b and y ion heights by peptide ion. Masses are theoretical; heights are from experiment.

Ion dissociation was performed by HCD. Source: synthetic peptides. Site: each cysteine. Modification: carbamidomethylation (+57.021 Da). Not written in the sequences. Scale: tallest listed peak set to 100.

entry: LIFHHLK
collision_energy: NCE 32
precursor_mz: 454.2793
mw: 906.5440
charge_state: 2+
147.113 [17] y1+; 227.175 [26] b2+; 260.197 [9] y2+; 267.661 [4] y4++; 341.195 [27] y5++; 397.256 [62] y3+; 397.737 [23] y6++; 511.303 [4] b4+; 534.315 [29] y4+; 648.362 [14] b5+
681.383 [100] y5+; 761.446 [3] b6+; 794.467 [18] y6+
END

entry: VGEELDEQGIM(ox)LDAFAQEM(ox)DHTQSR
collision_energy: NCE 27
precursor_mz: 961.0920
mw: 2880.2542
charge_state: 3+
157.097 [14] b2+; 175.119 [6] y1+; 262.151 [9] y2+; 286.140 [26] b3+; 314.662 [3] y5++; 372.175 [3] y6++; 390.210 [7] y3+; 415.182 [40] b4+; 445.693 [4] y7++; 491.257 [15] y4+
528.266 [28] b5+; 574.243 [6] y9++; 609.762 [13] y10++; 628.316 [11] y5+; 643.293 [24] b6+; 683.296 [13] y11++; 718.815 [20] y12++; 743.343 [6] y6+; 772.336 [14] b7+; 776.328 [16] y13++
832.870 [16] y14++; 890.378 [9] y7+; 900.395 [18] b8+; 906.388 [48] y15++; 957.416 [7] b9+; 962.930 [17] y16++; 991.441 [100] y17++; 1019.421 [11] y8+; 1055.470 [42] y18++; 1070.500 [8] b10+
1119.991 [37] y19++; 1147.480 [13] y9+; 1177.505 [73] y20++; 1217.535 [2] b11+; 1218.517 [14] y10+; 1234.047 [39] y21++; 1298.568 [10] y22++; 1365.585 [9] y11+; 1391.600 [6] y24++; 1436.622 [8] y12+
1445.646 [3] b13+; 1551.649 [4] y13+; 1664.733 [3] y14+
END

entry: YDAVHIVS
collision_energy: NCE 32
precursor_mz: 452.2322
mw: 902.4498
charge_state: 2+
106.050 [22] y1+; 205.118 [24] y2+; 228.134 [3] y4++; 279.098 [49] b2+; 293.635 [30] b5++; 350.135 [14] b3+; 350.177 [7] b6++; 449.203 [7] b4+; 455.261 [30] y4+; 554.330 [5] y5+
586.262 [100] b5+; 625.367 [16] y6+; 699.346 [26] b6+; 740.394 [22] y7+; 798.414 [4] b7+
END

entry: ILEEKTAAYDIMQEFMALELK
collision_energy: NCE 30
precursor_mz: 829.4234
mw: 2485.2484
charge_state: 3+
147.113 [27] y1+; 227.175 [48] b2+; 260.197 [28] y2+; 356.218 [7] b3+; 389.239 [26] y3+; 502.324 [25] y4+; 567.787 [42] b10++; 573.361 [33] y5+; 704.401 [35] y6+; 714.403 [6] b6+
818.400 [7] b14++; 851.470 [74] y7+; 856.477 [24] b8+; 980.512 [69] y8+; 1019.541 [13] b9+; 1108.571 [53] y9+; 1134.568 [100] b10+; 1239.611 [32] y10+; 1247.652 [24] b11+
END

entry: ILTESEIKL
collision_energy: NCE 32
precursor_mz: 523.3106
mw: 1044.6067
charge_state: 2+
132.102 [13] y1+; 227.175 [29] b2+; 260.197 [33] y2+; 373.281 [9] y3+; 457.763 [8] b8++; 589.356 [20] y5+; 673.340 [10] b6+; 718.398 [11] y6+; 786.424 [100] b7+; 819.446 [82] y7+
914.519 [6] b8+; 932.530 [23] y8+
END

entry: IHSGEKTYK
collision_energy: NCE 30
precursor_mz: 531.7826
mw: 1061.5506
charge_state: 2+
147.113 [31] y1+; 251.150 [62] b2+; 310.176 [4] y2+; 338.182 [5] b3+; 411.224 [5] y3+; 475.241 [87] y8++; 725.383 [13] y6+; 812.415 [100] y7+; 949.474 [3] y8+
END

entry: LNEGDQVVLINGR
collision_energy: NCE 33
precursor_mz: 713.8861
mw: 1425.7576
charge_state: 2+
175.119 [6] y1+; 228.134 [46] b2+; 232.140 [11] y2+; 346.183 [48] y3+; 357.177 [10] b3+; 414.198 [3] b4+; 459.267 [41] y4+; 529.225 [9] b5+; 572.352 [74] y5+; 657.284 [3] b6+
671.420 [100] y6+; 756.352 [5] b7+; 770.488 [47] y7+; 855.421 [2] b8+; 898.547 [34] y8+; 968.505 [1] b9+; 1013.574 [16] y9+; 1070.595 [48] y10+; 1199.638 [31] y11+; 1313.681 [4] y12+
END

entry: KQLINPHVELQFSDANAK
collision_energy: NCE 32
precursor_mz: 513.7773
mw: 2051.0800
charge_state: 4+
147.113 [6] y1+; 218.150 [10] y2+; 257.161 [4] b2+; 303.148 [2] y6++; 332.193 [11] y3+; 370.245 [4] b3+; 376.682 [2] y7++; 403.230 [28] y4+; 416.245 [21] b7++; 465.780 [17] b8++
483.329 [5] b4+; 518.257 [43] y5+; 530.301 [100] b9++; 586.843 [47] b10++; 597.372 [6] b5+; 605.289 [68] y6+; 650.872 [27] b11++; 694.425 [1] b6+; 724.406 [1] b12++; 752.357 [37] y7+
831.484 [8] b7+; 930.552 [5] b8+; 1059.595 [1] b9+; 1172.679 [1] b10+
END

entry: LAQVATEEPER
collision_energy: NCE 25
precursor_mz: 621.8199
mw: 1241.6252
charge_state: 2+
175.119 [4] y1+; 185.128 [23] b2+; 313.187 [100] b3+; 380.677 [3] y6++; 401.214 [32] y3+; 412.255 [34] b4+; 416.196 [3] y7++; 483.293 [20] b5+; 529.759 [37] y9++; 530.257 [42] y4+
565.278 [6] y10++; 584.340 [5] b6+; 659.299 [25] y5+; 713.383 [2] b7+; 760.347 [59] y6+; 831.384 [92] y7+; 842.425 [3] b8+; 930.453 [45] y8+; 1058.511 [9] y9+; 1129.548 [3] y10+
END

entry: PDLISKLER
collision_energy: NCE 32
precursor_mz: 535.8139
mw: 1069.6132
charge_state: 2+
175.119 [13] y1+; 213.087 [64] b2+; 304.162 [4] y2+; 316.690 [2] y5++; 326.171 [64] b3+; 373.232 [5] y6++; 417.246 [11] y3+; 429.774 [30] y7++; 439.255 [7] b4+; 487.287 [18] y8++
526.287 [2] b5+; 545.341 [16] y4+; 632.373 [100] y5+; 654.382 [1] b6+; 745.457 [48] y6+; 858.541 [33] y7+; 896.509 [2] b8+; 973.568 [32] y8+
END

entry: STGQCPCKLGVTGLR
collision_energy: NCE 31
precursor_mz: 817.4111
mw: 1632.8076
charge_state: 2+
175.119 [10] y1+; 189.087 [13] b2+; 288.203 [1] y2+; 345.224 [7] y3+; 374.167 [15] b4+; 446.272 [13] y4+; 502.289 [2] y9++; 534.198 [13] b5+; 545.341 [4] y5+; 550.816 [13] y10++
602.362 [34] y6+; 630.831 [25] y11++; 694.860 [4] y12++; 715.446 [26] y7+; 723.371 [34] y13++; 773.895 [10] y14++; 843.541 [10] y8+; 919.376 [2] b8+; 1003.572 [7] y9+; 1032.460 [6] b9+
1089.482 [1] b10+; 1100.625 [100] y10+; 1188.550 [2] b11+; 1260.655 [23] y11+; 1289.598 [1] b12+; 1388.714 [1] y12+; 1445.735 [4] y13+; 1459.703 [2] b14+
END

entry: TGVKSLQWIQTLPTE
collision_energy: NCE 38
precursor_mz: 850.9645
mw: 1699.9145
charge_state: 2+
148.060 [8] y1+; 159.076 [3] b2+; 249.108 [57] y2+; 258.145 [4] b3+; 346.161 [100] y3+; 357.711 [1] b7++; 386.240 [3] b4+; 450.751 [6] b8++; 459.245 [6] y4+; 473.272 [6] b5+
586.356 [9] b6+; 714.414 [23] b7+; 900.494 [25] b8+; 1013.578 [10] b9+; 1141.636 [2] b10+; 1242.684 [1] b11+
END